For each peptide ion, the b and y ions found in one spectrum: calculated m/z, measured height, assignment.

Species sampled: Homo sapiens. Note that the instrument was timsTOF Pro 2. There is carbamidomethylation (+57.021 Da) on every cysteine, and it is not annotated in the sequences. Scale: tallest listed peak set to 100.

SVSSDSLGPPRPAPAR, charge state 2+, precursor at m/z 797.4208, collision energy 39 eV
<pre>
246.156	56.9 y2
511.299	68.5 y5
563.231	59.3 b6
733.336	100.0 b8
918.527	23.6 y9
1118.643	51.4 y11
</pre>

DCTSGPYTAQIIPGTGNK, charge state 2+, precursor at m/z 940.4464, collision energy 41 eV
<pre>
318.177	12.2 y3
464.145	22.1 b4
476.246	10.9 y5
573.299	100.0 y6
686.383	38.7 y7
781.282	26.8 b7
799.467	48.8 y8
882.330	17.7 b8
927.526	24.7 y9
953.367	14.0 b9
998.563	28.1 y10
1099.611	18.7 y11
1194.510	43.6 b11
1307.594	22.6 b12
</pre>

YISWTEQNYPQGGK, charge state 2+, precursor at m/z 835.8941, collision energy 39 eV
<pre>
261.156	100.0 y3
277.155	44.2 b2
364.187	88.3 b3
486.267	51.7 y5
550.266	24.6 b4
649.330	42.9 y6
651.314	34.6 b5
763.373	62.1 y7
780.356	26.7 b6
891.432	35.4 y8
1020.474	36.3 y9
1121.522	24.2 y10
</pre>

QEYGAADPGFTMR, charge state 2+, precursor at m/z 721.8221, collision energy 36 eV
<pre>
306.159	55.3 y2
421.172	49.9 b3
478.193	28.0 b4
549.230	34.6 b5
611.297	42.3 y5
708.350	100.0 y6
735.294	27.1 b7
823.377	16.4 y7
894.414	34.6 y8
965.451	28.3 y9
1022.472	31.3 y10
1036.437	3.3 b10
1185.536	32.5 y11
</pre>